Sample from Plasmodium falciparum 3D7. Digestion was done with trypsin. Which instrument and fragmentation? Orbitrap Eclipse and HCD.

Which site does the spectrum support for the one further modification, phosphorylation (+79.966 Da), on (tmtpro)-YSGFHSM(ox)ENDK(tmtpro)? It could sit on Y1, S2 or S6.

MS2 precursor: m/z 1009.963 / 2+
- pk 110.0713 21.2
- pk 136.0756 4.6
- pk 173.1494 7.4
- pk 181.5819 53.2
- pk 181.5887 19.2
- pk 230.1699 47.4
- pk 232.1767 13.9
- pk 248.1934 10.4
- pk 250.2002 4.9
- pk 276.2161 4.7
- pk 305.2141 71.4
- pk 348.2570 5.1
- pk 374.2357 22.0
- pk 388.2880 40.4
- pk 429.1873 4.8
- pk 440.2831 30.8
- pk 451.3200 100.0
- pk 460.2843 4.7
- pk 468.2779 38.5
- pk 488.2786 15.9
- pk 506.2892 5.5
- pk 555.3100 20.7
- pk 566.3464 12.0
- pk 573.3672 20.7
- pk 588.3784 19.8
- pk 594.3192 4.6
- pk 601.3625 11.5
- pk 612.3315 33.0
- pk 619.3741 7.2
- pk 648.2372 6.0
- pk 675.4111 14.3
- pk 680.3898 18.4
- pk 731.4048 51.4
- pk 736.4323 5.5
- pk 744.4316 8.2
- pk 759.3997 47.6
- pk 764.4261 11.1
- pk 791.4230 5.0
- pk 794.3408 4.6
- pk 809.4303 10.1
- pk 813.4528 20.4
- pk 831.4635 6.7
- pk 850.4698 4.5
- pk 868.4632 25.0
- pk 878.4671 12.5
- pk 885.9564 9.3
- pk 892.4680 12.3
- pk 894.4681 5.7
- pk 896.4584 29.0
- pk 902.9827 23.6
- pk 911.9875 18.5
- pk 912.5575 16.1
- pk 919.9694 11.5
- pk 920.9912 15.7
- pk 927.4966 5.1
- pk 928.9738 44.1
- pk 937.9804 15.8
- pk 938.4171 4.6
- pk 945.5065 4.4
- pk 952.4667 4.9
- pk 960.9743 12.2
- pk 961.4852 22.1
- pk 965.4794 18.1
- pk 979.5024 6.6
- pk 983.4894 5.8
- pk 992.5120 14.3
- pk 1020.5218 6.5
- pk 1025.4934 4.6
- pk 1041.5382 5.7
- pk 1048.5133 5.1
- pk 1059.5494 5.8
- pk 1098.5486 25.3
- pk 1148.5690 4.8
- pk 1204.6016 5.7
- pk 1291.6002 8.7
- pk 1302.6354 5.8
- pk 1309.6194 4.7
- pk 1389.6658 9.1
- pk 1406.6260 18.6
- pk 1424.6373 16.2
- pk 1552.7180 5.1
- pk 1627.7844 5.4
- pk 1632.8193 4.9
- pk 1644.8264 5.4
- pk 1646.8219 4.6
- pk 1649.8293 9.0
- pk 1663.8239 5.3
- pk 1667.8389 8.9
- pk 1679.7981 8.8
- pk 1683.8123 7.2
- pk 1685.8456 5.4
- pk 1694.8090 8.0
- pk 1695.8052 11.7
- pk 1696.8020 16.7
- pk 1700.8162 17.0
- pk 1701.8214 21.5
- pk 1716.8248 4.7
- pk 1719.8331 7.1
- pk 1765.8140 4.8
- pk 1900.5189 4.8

The location is S6: (tmtpro)-YSGFHS(ph)M(ox)ENDK(tmtpro). What is seen for b3 at 612.3315, b4 at 759.3997 and b5 at 896.4584 fits S6 and does not fit S2. b1 at 468.2779, b3 at 612.3315 and b4 at 759.3997: consistent with S6, not with Y1.

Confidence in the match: 99%
Peak labels: 110.0713 = Imm-H, 136.0756 = Imm-Y, 305.2141 = intact tag, 429.1873 = internal SGFH, 440.2831 = a1, 451.3200 = y1, 468.2779 = b1, 555.3100 = b2, 566.3464 = y2, 594.3192 = b3-H2O, 612.3315 = b3, 680.3898 = y3, 731.4048 = a4, 759.3997 = b4, 791.4230 = y4-H2O, 809.4303 = y4, 868.4632 = a5, 892.4680 = y5-CH4SO, 896.4584 = b5, 960.9743 = parent-H3PO4++, 965.4794 = b6-H3PO4, 1025.4934 = y6-H3PO4, 1309.6194 = y8-H3PO4